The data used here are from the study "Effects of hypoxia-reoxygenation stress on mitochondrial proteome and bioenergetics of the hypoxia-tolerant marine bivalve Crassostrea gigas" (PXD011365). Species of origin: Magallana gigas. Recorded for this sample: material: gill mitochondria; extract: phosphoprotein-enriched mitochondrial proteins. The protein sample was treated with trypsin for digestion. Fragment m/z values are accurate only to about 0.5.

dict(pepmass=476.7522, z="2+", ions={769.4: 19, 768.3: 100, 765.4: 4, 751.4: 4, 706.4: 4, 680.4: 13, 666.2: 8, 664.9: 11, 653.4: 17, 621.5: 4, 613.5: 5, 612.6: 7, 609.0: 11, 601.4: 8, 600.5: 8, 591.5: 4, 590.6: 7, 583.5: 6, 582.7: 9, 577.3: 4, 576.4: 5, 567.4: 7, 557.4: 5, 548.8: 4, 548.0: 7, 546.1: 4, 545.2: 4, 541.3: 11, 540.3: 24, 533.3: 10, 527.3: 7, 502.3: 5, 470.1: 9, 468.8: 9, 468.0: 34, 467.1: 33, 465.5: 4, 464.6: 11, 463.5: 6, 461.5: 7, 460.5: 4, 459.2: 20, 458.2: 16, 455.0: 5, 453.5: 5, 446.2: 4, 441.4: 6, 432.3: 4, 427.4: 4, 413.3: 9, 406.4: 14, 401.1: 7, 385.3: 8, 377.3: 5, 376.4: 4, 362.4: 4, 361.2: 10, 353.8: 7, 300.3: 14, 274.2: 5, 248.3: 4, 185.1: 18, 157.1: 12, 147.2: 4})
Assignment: ALDIYETK - 99%
Modifications: none; Chemical formula: C43H69N9O15; Bonds covered: 6 of 7; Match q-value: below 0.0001; Observed mass: 951.490 Da; Residues the ladder does not order: A1-L2
Fragment annotation: [(147.2, "y1"), (157.1, "a2"), (185.1, "b2"), (248.3, "y2"), (377.3, "y3"), (413.3, "b4"), (468.0, "parent-H2O++"), (540.3, "y4"), (541.3, "y4 M+1"), (576.4, "b5"), (653.4, "y5"), (751.4, "y6-NH3"), (768.3, "y6"), (769.4, "y6 M+1")]